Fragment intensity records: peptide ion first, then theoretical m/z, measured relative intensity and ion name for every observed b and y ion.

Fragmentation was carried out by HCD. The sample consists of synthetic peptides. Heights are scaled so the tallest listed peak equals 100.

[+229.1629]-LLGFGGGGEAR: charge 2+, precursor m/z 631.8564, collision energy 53
175.119 100 y1
246.156 42 y2
343.254 81 b1
375.199 2 y3
432.220 2 y4
456.338 27 b2
489.242 4 y5
513.360 54 b3
546.263 4 y6
603.284 5 y7
660.428 5 b4
717.450 5 b5
774.471 4 b6
807.374 4 y9
831.493 4 b7
888.514 2 b8
920.458 2 y10

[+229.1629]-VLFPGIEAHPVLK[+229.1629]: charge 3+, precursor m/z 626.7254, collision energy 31
329.239 3 b1
343.244 11 y4(2+)
376.276 8 y1
411.774 10 y5(2+)
442.323 5 b2
447.292 5 y6(2+)
489.360 15 y2
511.813 1 y7(2+)
588.428 7 y3
589.391 16 b3
597.348 24 b9(2+)
645.393 6 y10(2+)
645.874 5 b10(2+)
685.481 100 y4
695.408 3 b11(2+)
718.927 2 y11(2+)
743.465 14 b5
751.950 2 b12(2+)
775.469 2 y12(2+)
822.540 4 y5
856.549 8 b6
893.577 1 y6
985.592 15 b7
1056.629 42 b8
1193.688 5 b9

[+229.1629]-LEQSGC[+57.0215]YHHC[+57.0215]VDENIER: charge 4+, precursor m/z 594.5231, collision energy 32
175.119 50 y1
266.148 3 y4(2+)
304.162 32 y2
343.254 35 b1
417.246 26 y3
472.297 100 b2
501.222 21 b10(3+)
531.289 53 y4
563.568 6 y13(3+)
572.587 50 b12(3+)
586.262 47 y9(2+)
592.579 9 y14(3+)
600.355 65 b3
602.785 12 b8(2+)
615.601 15 b13(3+)
653.616 9 b14(3+)
654.791 24 y10(2+)
660.331 56 y5
671.314 26 b9(2+)
687.387 15 b4
736.323 24 y11(2+)
744.409 24 b5
751.329 26 b10(2+)
775.358 79 y6
800.864 9 b11(2+)
816.338 47 y12(2+)
844.849 74 y13(2+)
858.377 26 b12(2+)
874.427 18 y7
888.365 71 y14(2+)
904.440 6 b6
922.898 12 b13(2+)
979.920 12 b14(2+)
1034.457 26 y8
1067.503 6 b7
1171.516 26 y9
1204.562 6 b8

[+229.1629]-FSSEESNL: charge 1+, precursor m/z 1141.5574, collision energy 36
377.239 81 b1
464.271 59 b2
551.303 38 b3
680.345 100 b4
809.388 72 b5
896.420 39 b6
1010.463 30 b7

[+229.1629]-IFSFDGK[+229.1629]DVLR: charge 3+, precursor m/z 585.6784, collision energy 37
175.119 62 y1
288.203 5 y2
343.254 32 b1
387.271 62 y3
458.793 100 y6(2+)
490.323 14 b2
502.298 4 y4
516.306 3 y7(2+)
577.355 19 b3
589.840 3 y8(2+)
627.368 6 b7(2+)
633.356 8 y9(2+)
684.882 93 b8(2+)
706.890 30 y10(2+)
724.423 5 b4
734.416 21 b9(2+)
790.958 19 b10(2+)
839.450 38 b5
896.472 1 b6
916.578 5 y6
1031.605 2 y7
1178.673 2 y8
1265.705 3 y9
1368.756 1 b8
1412.774 2 y10

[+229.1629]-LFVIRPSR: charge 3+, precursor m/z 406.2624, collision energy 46
175.119 47 y1
180.106 2 y3(2+)
262.151 10 y2
314.698 2 y5(2+)
343.254 100 b1
359.204 42 y3
364.232 2 y6(2+)
437.767 5 y7(2+)
490.323 70 b2
589.391 12 b3
628.389 1 y5
702.475 1 b4

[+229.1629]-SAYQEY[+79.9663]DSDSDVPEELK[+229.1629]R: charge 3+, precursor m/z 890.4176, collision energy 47
175.119 61 y1
266.692 2 y2(2+)
317.202 74 b1
323.234 6 y3(2+)
387.755 11 y4(2+)
388.239 100 b2
500.803 28 y6(2+)
532.377 5 y2
550.337 22 y7(2+)
551.303 74 b3
645.461 10 y3
651.367 22 y9(2+)
679.361 47 b4
774.503 9 y4
808.404 31 b5
903.546 4 y5
1000.599 28 y6
1051.433 3 b6
1099.667 12 y7
1166.460 3 b7
1301.726 4 y9
1503.785 2 y11

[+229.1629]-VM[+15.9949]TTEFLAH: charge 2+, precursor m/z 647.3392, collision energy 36
156.077 100 y1
227.114 36 y2
329.239 9 b1
340.198 6 y3
476.274 4 b2
487.266 2 y4
577.322 3 b3
678.369 3 b4
807.412 21 b5
954.480 22 b6
1067.564 9 b7
1138.602 6 b8